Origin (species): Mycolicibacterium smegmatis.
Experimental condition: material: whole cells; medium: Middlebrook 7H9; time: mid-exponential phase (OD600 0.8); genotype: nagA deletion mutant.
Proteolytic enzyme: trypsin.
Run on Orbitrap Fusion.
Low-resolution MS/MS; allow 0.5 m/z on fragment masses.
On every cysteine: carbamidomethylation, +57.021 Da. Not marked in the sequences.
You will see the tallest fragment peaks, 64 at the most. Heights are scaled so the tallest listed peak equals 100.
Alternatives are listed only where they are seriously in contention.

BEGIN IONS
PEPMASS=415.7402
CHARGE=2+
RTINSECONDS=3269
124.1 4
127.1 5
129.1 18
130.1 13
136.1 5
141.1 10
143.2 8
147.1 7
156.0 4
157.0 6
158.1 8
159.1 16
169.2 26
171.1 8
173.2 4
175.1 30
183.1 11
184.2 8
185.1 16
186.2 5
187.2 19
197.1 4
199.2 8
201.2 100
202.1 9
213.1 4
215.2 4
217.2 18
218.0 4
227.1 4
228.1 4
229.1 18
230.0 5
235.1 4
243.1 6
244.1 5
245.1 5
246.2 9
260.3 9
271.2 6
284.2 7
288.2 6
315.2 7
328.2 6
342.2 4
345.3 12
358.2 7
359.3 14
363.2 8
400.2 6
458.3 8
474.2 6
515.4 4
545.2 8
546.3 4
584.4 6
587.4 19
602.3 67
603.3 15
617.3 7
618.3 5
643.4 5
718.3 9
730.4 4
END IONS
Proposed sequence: DLSAVGIR
How sure: toss-up
Other candidates: DLGSLGIR (toss-up)
More than one sequence is compatible with the scan.
Explained peaks (first sequence): {"201.2": "a2", "602.3": "y6", "175.1": "y1", "229.1": "b2", "603.3": "y6 13C", "345.3": "y3", "458.3": "a5", "158.1": "y1-NH3", "328.2": "y3-NH3", "584.4": "y6-H2O", "271.2": "y2-NH3"}